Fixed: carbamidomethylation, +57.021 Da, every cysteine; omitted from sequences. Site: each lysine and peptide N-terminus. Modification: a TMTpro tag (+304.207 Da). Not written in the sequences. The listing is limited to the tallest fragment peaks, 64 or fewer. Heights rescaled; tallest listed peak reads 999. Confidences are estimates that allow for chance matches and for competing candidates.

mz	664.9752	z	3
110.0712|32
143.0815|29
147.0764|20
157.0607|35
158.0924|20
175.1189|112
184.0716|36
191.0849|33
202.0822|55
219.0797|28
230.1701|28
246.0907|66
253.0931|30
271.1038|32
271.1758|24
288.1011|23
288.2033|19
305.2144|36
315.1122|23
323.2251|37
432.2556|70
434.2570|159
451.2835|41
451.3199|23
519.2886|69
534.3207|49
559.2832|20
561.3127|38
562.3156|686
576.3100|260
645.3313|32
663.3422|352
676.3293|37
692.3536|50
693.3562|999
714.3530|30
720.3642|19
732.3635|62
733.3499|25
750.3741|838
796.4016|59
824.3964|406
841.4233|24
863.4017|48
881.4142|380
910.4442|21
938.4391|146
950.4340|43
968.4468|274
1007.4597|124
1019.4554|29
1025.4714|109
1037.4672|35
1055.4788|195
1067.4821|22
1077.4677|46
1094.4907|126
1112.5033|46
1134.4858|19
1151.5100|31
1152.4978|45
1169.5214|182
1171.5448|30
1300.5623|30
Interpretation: EQMMNSSMSSGSGSLR (prob. 0.99)
Mods: only the fixed ones
Calculated mass: 1991.9035 Da
Mass error: +0.1 ppm
Backbone bonds with an ion: 14 of 15
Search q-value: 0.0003
Measured neutral mass: 1991.904 Da
Order not fixed by the main ion series: G13-S14
Annotation:
158.0924,y(1)-NH3
175.1189,y(1)
184.0716,int NS-H2O
191.0849,int SM-CO
202.0822,int NS
219.0797,int SM
246.0907,int MN
271.1758,y(2)-NH3
288.2033,y(2)
305.2144,tag ion
432.2556,y(4)
434.2570,b(1)
519.2886,y(5)
534.3207,a(2)
559.2832,y(6)-NH3
562.3156,b(2)
576.3100,y(6)
645.3313,y(7)-H2O
663.3422,y(7)
676.3293,b(3)-NH3
693.3562,b(3)
732.3635,y(8)-H2O
733.3499,y(8)-NH3
750.3741,y(8)
796.4016,a(4)
824.3964,b(4)
863.4017,y(9)-H2O
881.4142,y(9)
910.4442,a(5)
938.4391,b(5)
950.4340,y(10)-H2O
968.4468,y(10)
1007.4597,b(6)-H2O
1025.4714,b(6)
1037.4672,y(11)-H2O
1055.4788,y(11)
1094.4907,b(7)-H2O
1112.5033,b(7)
1151.5100,y(12)-H2O
1152.4978,y(12)-NH3
1169.5214,y(12)
1300.5623,y(13)

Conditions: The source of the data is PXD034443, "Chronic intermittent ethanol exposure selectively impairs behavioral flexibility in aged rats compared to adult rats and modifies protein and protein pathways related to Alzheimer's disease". The analysed material came from Rattus norvegicus. The sample: material: hippocampus; time: young adult (8 weeks old at start); tmt mix: ethanol gavage and water gavage rats; fraction: 20. Cleaved with trypsin. For these measurements the instrument was Q Exactive HF.